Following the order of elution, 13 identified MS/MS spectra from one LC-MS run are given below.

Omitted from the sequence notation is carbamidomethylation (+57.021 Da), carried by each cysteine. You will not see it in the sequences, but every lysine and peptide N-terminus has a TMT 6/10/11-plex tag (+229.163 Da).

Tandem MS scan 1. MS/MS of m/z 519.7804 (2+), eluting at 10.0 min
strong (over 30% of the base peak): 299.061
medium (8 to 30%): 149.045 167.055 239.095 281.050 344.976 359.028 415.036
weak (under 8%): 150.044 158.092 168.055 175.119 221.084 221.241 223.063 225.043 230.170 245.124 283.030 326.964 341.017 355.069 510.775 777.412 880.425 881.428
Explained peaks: y1 +R 175.119 | b5 777.412 | y1-NH3 158.092 | y2-NH3 245.124 | prec-H2O++ 510.775 | cleaved tag 230.170
Possible sequences:
- QNSFASR 90%
Calculated monoisotopic mass: 1037.5457 Da; Mass error: +0.5 ppm; Bond coverage: 2 of 6; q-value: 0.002; Measured neutral mass: 1037.546 Da

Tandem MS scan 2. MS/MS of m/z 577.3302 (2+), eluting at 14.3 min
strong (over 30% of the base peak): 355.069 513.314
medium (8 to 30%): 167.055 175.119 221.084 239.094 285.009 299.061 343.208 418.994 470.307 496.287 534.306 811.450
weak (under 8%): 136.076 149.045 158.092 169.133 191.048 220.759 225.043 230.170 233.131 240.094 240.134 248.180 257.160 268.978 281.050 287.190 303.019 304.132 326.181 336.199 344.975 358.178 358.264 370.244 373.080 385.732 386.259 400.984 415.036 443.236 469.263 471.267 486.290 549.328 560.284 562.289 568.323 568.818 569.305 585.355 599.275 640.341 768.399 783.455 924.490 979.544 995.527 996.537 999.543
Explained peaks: y1 +R 175.119 | y3 +PA 343.208 | y5 +PE 569.305 | y6 +A 640.341 | y7 +Q 768.399 | b1 +G 287.190 | b2 +V 386.259 | b4 +QA 585.355 | b6 +PE 811.450 | b8 +PA 979.544 | y1-NH3 158.092 | y3-NH3 326.181 | a2 358.264 | a6 783.455 | prec-H2O++ 568.323 | prec-NH3++ 568.818 | cleaved tag 230.170
Possible sequences:
- GVQAPEPAR 90%
Calculated monoisotopic mass: 1152.6454 Da; Mass error: +0.4 ppm; Bond coverage: 6 of 8; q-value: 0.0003; Measured neutral mass: 1152.646 Da

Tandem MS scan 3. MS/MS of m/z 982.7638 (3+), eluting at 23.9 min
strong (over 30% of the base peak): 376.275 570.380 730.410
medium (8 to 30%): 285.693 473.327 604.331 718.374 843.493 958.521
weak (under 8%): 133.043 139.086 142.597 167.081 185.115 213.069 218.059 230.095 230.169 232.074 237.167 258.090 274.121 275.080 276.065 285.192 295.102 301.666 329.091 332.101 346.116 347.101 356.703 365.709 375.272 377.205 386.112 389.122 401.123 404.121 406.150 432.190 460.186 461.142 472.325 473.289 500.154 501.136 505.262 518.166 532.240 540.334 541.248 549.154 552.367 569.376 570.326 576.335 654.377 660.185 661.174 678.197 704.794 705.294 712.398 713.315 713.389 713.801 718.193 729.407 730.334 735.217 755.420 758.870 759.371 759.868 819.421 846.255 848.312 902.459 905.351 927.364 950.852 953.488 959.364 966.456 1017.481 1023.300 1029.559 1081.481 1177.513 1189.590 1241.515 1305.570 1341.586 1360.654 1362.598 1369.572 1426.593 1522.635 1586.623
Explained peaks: y1 +K 376.275 | y2 +P 473.327 | y2++ 237.167 | y3 +P 570.380 | y3++ 285.693 | y4 +C 730.410 | y4++ 365.709 | y5 +I 843.493 | y6 +D 958.521 | y7 +A 1029.559 | y8 +C 1189.590 | y10 +GN 1360.654 | b1 +M[Oxidation] 377.205 | b2 +Q 505.262 | b3 +V 604.331 | b4 +N 718.374 | b5 +T 819.421 | b6 +M[Oxidation] 966.456 | b7 +D 1081.481 | b8 +C 1241.515 | b9 +Q 1369.572 | b10 +G 1426.593 | b11 +C 1586.623 | y3-H2O 552.367 | y4-H2O 712.398 | y4-NH3 713.389 | b3-CH4SO 540.334 | b4-CH4SO 654.377 | b5-CH4SO 755.420 | b6-CH4SO 902.459 | b7-CH4SO 1017.481 | b8-CH4SO 1177.513 | b9-CH4SO 1305.570 | b10-CH4SO 1362.598 | b11-CH4SO 1522.635 | a3 576.335 | int(GC) 218.059 | int(CP-CO) 230.095 | int(CA) 232.074 | int(CP) 258.090 | int(IC) 274.121 | int(NC) 275.080 | int(DC) 276.065 | int(CGN) 332.101 | int(CQG) 346.116 | int(CAD) 347.101 | int(GCGN) 389.122 | int(DCQ) 404.121 | int(CADI) 460.186 | int(DCQG) 461.142 | C(cam) immonium 133.043 | cleaved tag 230.169
Possible sequences:
- M[Oxidation]QVNTM[Oxidation]DCQGCGNCADICPPK 99%
Calculated monoisotopic mass: 2945.2674 Da; Mass error: +0.7 ppm; Bond coverage: 19 of 20; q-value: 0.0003; Measured neutral mass: 2945.270 Da

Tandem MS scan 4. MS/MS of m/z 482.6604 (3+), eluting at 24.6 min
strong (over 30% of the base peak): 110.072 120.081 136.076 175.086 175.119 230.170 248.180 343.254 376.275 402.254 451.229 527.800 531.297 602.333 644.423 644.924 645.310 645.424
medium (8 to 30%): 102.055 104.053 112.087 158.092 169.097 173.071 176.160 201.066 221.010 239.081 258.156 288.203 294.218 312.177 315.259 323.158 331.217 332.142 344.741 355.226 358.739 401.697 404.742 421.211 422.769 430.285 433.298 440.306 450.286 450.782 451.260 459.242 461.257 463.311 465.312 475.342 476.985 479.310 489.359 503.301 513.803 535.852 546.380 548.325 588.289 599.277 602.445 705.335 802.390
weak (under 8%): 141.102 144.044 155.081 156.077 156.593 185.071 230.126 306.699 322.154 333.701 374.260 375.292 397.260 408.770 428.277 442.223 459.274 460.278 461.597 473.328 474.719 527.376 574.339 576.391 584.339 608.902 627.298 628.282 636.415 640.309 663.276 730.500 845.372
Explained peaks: y1 +K 376.275 | y2 +I 489.359 | y3 +G 546.380 | b1++ +K 294.218 | b5++ 479.310 | b6++ +I 535.852 | prec-NH3+++ 476.985 | E immonium 102.055 | cleaved tag 230.170
Possible sequences:
- KLAEGIK 85%
Calculated monoisotopic mass: 1444.9586 Da; Mass error: +0.5 ppm; Bond coverage: 4 of 6; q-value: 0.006; Measured neutral mass: 1444.959 Da

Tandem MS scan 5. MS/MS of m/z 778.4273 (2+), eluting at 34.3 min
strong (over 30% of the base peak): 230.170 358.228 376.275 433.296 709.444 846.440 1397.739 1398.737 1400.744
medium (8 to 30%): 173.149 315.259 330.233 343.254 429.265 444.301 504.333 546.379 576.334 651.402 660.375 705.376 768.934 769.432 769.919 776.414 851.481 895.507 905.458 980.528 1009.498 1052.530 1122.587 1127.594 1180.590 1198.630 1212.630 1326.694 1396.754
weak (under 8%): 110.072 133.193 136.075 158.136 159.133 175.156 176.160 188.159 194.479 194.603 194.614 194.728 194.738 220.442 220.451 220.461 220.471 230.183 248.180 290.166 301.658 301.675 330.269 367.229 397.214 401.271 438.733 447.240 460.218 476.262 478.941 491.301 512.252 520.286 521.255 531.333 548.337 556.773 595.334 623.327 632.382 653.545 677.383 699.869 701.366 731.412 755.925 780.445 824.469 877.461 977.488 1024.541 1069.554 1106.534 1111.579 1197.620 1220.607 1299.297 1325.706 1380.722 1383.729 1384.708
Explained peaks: y1 +K 376.275 | y2 +Q 504.333 | y3 +F 651.402 | y4 +E 780.445 | y5 +A 851.481 | y6 +E 980.528 | y7 +F 1127.594 | y8 +A 1198.630 | b1 +Q 358.228 | b2 +A 429.265 | b3 +F 576.334 | b4 +E 705.376 | b5 +A 776.414 | b6 +E 905.458 | b7 +F 1052.530 | b8 +Q 1180.590 | a1 330.233 | a2 401.271 | a3 548.337 | a4 677.383 | a6 877.461 | prec-NH3++ 769.919 | cleaved tag 230.170
Possible sequences:
- QAFEAEFQK 99%
Calculated monoisotopic mass: 1554.8448 Da; Mass error: -3.0 ppm; Bond coverage: 8 of 8; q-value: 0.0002; Measured neutral mass: 1554.840 Da

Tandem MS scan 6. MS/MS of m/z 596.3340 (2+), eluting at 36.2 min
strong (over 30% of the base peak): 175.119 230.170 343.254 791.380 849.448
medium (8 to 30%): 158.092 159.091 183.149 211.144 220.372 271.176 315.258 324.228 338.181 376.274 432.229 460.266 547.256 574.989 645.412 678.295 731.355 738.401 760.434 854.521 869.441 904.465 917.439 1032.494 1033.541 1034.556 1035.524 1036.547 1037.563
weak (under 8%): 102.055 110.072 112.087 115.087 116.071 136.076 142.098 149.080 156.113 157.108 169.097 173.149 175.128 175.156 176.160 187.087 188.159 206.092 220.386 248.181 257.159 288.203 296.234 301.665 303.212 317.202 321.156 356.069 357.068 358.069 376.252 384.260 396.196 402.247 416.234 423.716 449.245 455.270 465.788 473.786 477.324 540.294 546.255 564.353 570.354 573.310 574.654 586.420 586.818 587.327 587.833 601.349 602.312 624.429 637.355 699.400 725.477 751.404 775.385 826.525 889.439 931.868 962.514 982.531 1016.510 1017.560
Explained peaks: y1 +R 175.119 | y2 +I 288.203 | y5 +MLI 645.412 | y6 +D 760.434 | b1 +S 317.202 | b2 +D 432.229 | b3 +D 547.256 | b4 +M 678.295 | b5 +L 791.380 | b6 +I 904.465 | y1-H2O 157.108 | y1-NH3 158.092 | y2-NH3 271.176 | y3-NH3 384.260 | prec-H2O++ 587.327 | R-NH3 immonium 112.087 | cleaved tag 230.170 | prec-H2O++ isotope 587.833
Possible sequences:
- SDDMLIIR 99%
Calculated monoisotopic mass: 1190.6532 Da; Mass error: +0.2 ppm; Bond coverage: 7 of 7; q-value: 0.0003; Measured neutral mass: 1190.653 Da

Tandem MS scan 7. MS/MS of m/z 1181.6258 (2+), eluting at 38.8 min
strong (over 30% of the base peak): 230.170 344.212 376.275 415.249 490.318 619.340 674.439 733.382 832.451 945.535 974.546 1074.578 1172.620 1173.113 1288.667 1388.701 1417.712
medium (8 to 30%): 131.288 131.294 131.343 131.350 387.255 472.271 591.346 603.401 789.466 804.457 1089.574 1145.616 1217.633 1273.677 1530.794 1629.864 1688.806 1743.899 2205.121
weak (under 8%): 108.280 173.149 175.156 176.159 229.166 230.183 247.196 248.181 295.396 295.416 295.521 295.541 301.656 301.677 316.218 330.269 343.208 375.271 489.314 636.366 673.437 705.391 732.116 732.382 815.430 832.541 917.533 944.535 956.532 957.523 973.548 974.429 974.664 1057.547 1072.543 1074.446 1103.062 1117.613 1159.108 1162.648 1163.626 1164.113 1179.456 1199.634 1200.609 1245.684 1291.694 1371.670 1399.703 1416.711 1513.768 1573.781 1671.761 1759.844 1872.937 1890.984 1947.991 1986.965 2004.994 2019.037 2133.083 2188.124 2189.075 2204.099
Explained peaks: y1 +K 376.275 | y2 +N 490.318 | y3 +L 603.401 | y4 +A 674.439 | y5 +D 789.466 | y6 +Q 917.533 | y7 +G 974.546 | y8 +D 1089.574 | y9 +Q 1217.633 | y10 +A 1288.667 | y11 +E 1417.712 | y12 +I 1530.794 | y13 +V 1629.864 | y13++ 815.430 | y14 +N 1743.899 | y15 +F 1890.984 | y16 +G 1947.991 | y17 +A 2019.037 | b1 +N 344.212 | b2 +A 415.249 | b3 +G 472.271 | b4 +F 619.340 | b5 +N 733.382 | b6 +V 832.451 | b7 +I 945.535 | b8 +E 1074.578 | b9 +A 1145.616 | b10 +Q 1273.677 | b11 +D 1388.701 | b13 +GQ 1573.781 | b14 +D 1688.806 | b15 +A 1759.844 | b16 +L 1872.937 | b17 +N 1986.965 | y7-H2O 956.532 | y7-NH3 957.523 | y8-NH3 1072.543 | y9-NH3 1200.609 | y11-H2O 1399.703 | y12-NH3 1513.768 | b8-NH3 1057.547 | b11-NH3 1371.670 | a1 316.218 | a2 387.255 | a4 591.346 | a5 705.391 | a6 804.457 | a9 1117.613 | a10 1245.684 | prec-H2O++ 1172.620 | prec-NH3++ 1173.113 | cleaved tag 230.170
Possible sequences:
- NAGFNVIEAQDGQDALNK 99%
Calculated monoisotopic mass: 2361.2330 Da; Mass error: +1.7 ppm; Bond coverage: 17 of 17; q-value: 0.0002; Measured neutral mass: 2361.237 Da

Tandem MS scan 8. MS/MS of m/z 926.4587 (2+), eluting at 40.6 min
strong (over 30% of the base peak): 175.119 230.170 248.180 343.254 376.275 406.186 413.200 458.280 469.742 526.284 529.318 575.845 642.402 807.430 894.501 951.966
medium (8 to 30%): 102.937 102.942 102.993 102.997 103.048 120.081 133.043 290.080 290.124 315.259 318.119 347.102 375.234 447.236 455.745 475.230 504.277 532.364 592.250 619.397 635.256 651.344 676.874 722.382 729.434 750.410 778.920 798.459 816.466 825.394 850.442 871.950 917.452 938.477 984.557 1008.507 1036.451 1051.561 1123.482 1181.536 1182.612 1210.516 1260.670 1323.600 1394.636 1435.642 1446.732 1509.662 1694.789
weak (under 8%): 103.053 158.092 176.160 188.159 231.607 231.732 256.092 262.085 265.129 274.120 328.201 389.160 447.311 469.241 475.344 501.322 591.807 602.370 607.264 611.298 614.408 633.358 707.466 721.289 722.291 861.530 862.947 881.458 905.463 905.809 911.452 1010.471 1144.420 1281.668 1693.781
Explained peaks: y1 +R 175.119 | y3 +CA 406.186 | y5 +AD 592.250 | y6 +E 721.289 | y9 +PAF 1036.451 | y10 +S 1123.482 | y11 +S 1210.516 | y12 +L 1323.600 | y13 +A 1394.636 | y14 +D 1509.662 | b1 +L 343.254 | b2 +D 458.280 | b3 +A 529.318 | b4 +L 642.402 | b5 +S 729.434 | b6 +S 816.466 | b8 +PA 984.557 | b10 +FE 1260.670 | b12 +AD 1446.732 | y1-NH3 158.092 | y3-NH3 389.160 | b6-H2O 798.459 | a1 315.259 | a3 501.322 | a4 614.408 | prec-H2O++ 917.452 | int(ADC) 347.102 | F immonium 120.081 | C(cam) immonium 133.043 | cleaved tag 230.170
Possible sequences:
- LDALSSPAFEADCAR 99%
Calculated monoisotopic mass: 1850.9036 Da; Mass error: -0.4 ppm; Bond coverage: 11 of 14; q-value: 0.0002; Measured neutral mass: 1850.903 Da
Another precursor seems to contribute: EHDVDILMVGGGM[Oxidation]GNCGAAFETVR (3+, m/z 927.44): y3 375.234 | y4 504.277 | b3 611.298 | y5 651.344 | y6 722.382 | b5 825.394 | y8 850.442 | b6 938.477 | y9 1010.471 | b7 1051.561 | y11 1181.536 | b9 1281.668

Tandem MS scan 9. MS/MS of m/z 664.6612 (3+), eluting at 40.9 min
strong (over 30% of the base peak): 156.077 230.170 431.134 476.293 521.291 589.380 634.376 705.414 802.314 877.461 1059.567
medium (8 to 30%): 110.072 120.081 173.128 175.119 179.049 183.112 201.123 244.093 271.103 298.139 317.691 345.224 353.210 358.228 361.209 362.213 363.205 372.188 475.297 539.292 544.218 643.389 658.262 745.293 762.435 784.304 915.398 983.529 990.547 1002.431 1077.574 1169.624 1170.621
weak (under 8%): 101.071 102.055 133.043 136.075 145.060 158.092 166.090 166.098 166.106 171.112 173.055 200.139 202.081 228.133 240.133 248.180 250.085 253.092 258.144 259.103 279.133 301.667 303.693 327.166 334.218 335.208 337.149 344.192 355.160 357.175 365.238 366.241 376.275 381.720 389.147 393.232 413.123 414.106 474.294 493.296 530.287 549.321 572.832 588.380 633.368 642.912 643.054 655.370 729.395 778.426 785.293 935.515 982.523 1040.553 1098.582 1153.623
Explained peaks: y1 +H 156.077 | y2 +D 271.103 | y3 +C 431.134 | y4 +I 544.218 | y5 +N 658.262 | y6 +S 745.293 | y7 +G 802.314 | y8 +L 915.398 | y9 +S 1002.431 | b1 +Q 358.228 | b2 +Y 521.291 | b3 +L 634.376 | b4 +A 705.414 | b5 +G 762.435 | b6 +D 877.461 | b7 +L 990.547 | b8 +S 1077.574 | y2-H2O 253.092 | y3-H2O 413.123 | y7-H2O 784.304 | y7-NH3 785.293 | b8-H2O 1059.567 | a2 493.296 | int(GS) 145.060 | int(LG) 171.112 | int(GD) 173.055 | int(LS-CO) 173.128 | int(LS-H2O) 183.112 | int(NI-CO) 200.139 | int(LS) 201.123 | int(SN) 202.081 | int(NI) 228.133 | int(SLG-H2O) 240.133 | int(AGD) 244.093 | int(SLG) 258.144 | int(GSN) 259.103 | int(LAGD) 357.175 | int(LGSN) 372.188 | int(ICD) 389.147 | Q immonium 101.071 | H immonium 110.072 | C(cam) immonium 133.043 | Y immonium 136.075 | cleaved tag 230.170
Possible sequences:
- QYLAGDLSLGSNICDH 99%
Calculated monoisotopic mass: 1990.9621 Da; Mass error: -0.2 ppm; Bond coverage: 15 of 15; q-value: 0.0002; Measured neutral mass: 1990.962 Da

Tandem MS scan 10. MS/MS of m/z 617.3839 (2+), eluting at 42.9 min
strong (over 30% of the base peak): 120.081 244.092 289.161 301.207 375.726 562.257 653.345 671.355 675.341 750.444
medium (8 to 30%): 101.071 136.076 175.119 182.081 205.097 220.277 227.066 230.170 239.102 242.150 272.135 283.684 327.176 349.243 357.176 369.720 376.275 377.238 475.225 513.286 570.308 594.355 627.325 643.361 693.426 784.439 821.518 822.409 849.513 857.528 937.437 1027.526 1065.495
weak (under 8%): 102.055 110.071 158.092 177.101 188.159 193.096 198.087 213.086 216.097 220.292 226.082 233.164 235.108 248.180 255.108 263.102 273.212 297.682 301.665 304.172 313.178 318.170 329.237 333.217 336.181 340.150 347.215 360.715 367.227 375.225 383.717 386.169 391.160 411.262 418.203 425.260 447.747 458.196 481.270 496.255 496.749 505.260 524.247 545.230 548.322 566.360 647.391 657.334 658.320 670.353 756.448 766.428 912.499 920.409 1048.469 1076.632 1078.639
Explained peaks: y1 +K 376.275 | y3 +GD 548.322 | y4 +V 647.391 | y6 +PL 857.528 | b1 +F 377.238 | a1 349.243 | F immonium 120.081 | cleaved tag 230.170
Possible sequences:
- FPLVGDK 90%
Calculated monoisotopic mass: 1232.7535 Da; Mass error: -0.2 ppm; Bond coverage: 4 of 6; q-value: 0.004; Measured neutral mass: 1232.753 Da
Another precursor seems to contribute: APDGTLQDFLSGENR (3+, m/z 616.98): y1 175.119 | y2 289.161 | y3 418.203 | y4 475.225 | b3 513.286 | y5 562.257 | b4 570.308 | b5 671.355 | y6 675.341 | b6 784.439 | y7 822.409 | b7 912.499 | y8 937.437 | b8 1027.526 | y9 1065.495

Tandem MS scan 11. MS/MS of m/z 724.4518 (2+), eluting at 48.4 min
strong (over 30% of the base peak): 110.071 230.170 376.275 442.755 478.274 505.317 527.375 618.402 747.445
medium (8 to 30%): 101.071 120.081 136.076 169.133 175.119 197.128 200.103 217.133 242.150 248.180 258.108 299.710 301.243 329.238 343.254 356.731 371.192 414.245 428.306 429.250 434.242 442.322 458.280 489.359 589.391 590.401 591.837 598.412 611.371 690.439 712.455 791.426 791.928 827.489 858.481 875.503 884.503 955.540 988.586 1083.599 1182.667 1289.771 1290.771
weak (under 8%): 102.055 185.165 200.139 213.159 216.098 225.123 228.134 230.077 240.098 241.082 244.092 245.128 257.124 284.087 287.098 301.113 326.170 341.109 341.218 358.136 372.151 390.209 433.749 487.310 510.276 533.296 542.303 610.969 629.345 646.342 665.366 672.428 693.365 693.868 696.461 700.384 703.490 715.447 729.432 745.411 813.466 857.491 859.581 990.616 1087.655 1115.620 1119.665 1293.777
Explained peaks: y1 +K 376.275 | y2 +L 489.359 | y3 +T 590.401 | y4 +L 703.490 | y6 +GV 859.581 | y7 +M 990.616 | y8 +E 1119.665 | b1 +V 329.238 | b2 +E 458.280 | b4 +MG 646.342 | b5 +V 745.411 | a1 301.243 | prec-H2O++ 715.447 | E immonium 102.055 | cleaved tag 230.170
Possible sequences:
- VEMGVLTLK 90%
Calculated monoisotopic mass: 1446.8886 Da; Mass error: +0.3 ppm; Bond coverage: 8 of 8; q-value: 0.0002; Measured neutral mass: 1446.889 Da
Another precursor seems to contribute: VVVANDGAQVLQEIEK (3+, m/z 724.09): b2 428.306 | y2 505.317 | b3 527.375 | b4 598.412 | y3 618.402 | b5 712.455 | y4 747.445 | y5 875.503 | b7 884.503 | b8 955.540 | y6 988.586 | b9 1083.599 | y7 1087.655 | b10 1182.667

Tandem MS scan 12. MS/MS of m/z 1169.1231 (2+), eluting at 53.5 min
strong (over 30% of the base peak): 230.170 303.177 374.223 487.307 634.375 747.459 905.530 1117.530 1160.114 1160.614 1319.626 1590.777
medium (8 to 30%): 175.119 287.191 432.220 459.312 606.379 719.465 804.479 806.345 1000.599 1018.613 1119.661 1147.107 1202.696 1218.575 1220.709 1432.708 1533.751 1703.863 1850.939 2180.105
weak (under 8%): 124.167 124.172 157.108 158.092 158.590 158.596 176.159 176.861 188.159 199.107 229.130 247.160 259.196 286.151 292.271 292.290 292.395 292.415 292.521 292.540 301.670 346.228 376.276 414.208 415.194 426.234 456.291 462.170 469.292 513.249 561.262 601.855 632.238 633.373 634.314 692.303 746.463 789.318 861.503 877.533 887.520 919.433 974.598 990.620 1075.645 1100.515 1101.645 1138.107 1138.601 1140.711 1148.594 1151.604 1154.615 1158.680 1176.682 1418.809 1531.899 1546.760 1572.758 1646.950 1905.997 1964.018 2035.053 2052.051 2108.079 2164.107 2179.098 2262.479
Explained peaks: y1 +R 175.119 | y3 +GA 303.177 | y4 +E 432.220 | y5 +E 561.262 | y6 +M 692.303 | y7 +N 806.345 | y8 +I 919.433 | y10 +PT 1117.530 | y11 +T 1218.575 | y12 +T 1319.626 | y13 +L 1432.708 | y14 +T 1533.751 | y15 +G 1590.777 | y16 +L 1703.863 | y17 +F 1850.939 | y18 +L 1964.018 | b1 +G 287.191 | b2 +S 374.223 | b3 +L 487.307 | b4 +F 634.375 | b5 +L 747.459 | b6 +G 804.479 | b7 +T 905.530 | b8 +L 1018.613 | b9 +T 1119.661 | b10 +T 1220.709 | b12 +PT 1418.809 | b13 +I 1531.899 | b17 2035.053 | y1-H2O 157.108 | y1-NH3 158.092 | y2-NH3 229.130 | y3-NH3 286.151 | y4-H2O 414.208 | y4-NH3 415.194 | y7-NH3 789.318 | y15-H2O 1572.758 | b3-H2O 469.292 | b7-H2O 887.520 | b8-H2O 1000.599 | b9-H2O 1101.645 | b10-H2O 1202.696 | a1 259.196 | a2 346.228 | a3 459.312 | a4 606.379 | a5 719.465 | a7 877.533 | a8 990.620 | prec-H2O++ 1160.114 | prec-NH3++ 1160.614 | int(TP) 199.107 | int(PTIN) 426.234 | cleaved tag 230.170
Possible sequences:
- GSLFLGTLTTPTINMEEGAR 99%
Calculated monoisotopic mass: 2336.2249 Da; Mass error: +2.9 ppm; Bond coverage: 17 of 19; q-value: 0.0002; Measured neutral mass: 2336.232 Da

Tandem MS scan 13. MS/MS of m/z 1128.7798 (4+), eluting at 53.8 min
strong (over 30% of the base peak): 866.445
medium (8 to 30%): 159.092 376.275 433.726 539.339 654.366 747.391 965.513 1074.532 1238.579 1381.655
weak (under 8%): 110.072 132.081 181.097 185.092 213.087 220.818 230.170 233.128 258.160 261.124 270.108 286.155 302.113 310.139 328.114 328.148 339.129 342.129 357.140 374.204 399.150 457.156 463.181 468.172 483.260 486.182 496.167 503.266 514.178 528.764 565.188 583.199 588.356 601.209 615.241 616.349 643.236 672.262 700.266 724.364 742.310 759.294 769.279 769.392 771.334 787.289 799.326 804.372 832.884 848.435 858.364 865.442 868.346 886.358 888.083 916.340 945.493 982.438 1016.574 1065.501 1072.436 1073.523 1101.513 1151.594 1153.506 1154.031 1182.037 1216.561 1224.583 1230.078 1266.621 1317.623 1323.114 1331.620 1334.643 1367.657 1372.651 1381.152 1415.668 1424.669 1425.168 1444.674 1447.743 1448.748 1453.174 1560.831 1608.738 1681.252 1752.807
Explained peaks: y1 +K 376.275 | y2 +Y 539.339 | y3 +D 654.366 | y4 +D 769.392 | y5 +P 866.445 | y5++ 433.726 | y6 +V 965.513 | y6++ 483.260 | y7 +W 1151.594 | y8 +D 1266.621 | y11++ +PDE 804.372 | y12++ +G 832.884 | b3 +GSE 503.266 | b4 +I 616.349 | b5 +M 747.391 | b7 +PT 945.493 | b8 +E 1074.532 | b10 +PY 1334.643 | b11 +L 1447.743 | b20++ 1182.037 | b21++ +I 1238.579 | b22++ +W 1331.620 | b23++ +V 1381.152 | b24++ +S 1424.669 | b25++ +G 1453.174 | b29++ 1681.252 | y5-H2O 848.435 | b24-H2O++ 1415.668 | a4 588.356 | int(PD-CO) 185.092 | int(PD) 213.087 | int(PY-CO) 233.128 | int(WV-CO) 258.160 | int(PY) 261.124 | int(GPD) 270.108 | int(WV) 286.155 | int(DW) 302.113 | int(PTE-H2O) 310.139 | int(PDD) 328.114 | int(PTE) 328.148 | int(PDE) 342.129 | int(SGPD) 357.140 | int(PYL) 374.204 | int(GPDE) 399.150 | int(PDED) 457.156 | int(PDEDW) 643.236 | H immonium 110.072 | W immonium 159.092 | cleaved tag 230.170 | b23++ isotope 1381.655 | b24++ isotope 1425.168 | b11 isotope 1448.748
Possible sequences:
- GSEIMPTEPYLLGSHSGCCGIWVSGPDEDWVPDDYK 99%
Calculated monoisotopic mass: 4511.0802 Da; Mass error: +2.2 ppm; Bond coverage: 21 of 35; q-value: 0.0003; Measured neutral mass: 4511.090 Da

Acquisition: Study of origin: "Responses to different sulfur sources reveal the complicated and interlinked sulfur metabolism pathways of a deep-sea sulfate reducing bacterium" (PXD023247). Biological source: Oceanidesulfovibrio marinus. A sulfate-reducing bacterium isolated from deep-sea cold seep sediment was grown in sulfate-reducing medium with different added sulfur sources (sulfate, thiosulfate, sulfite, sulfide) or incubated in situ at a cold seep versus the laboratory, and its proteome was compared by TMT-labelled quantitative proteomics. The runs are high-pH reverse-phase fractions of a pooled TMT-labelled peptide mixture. Experimental condition: run type: fraction series; strain: CS1; material: cells. Protease for the digest: trypsin. Fragmentation was carried out by HCD, with Q Exactive Plus as the instrument.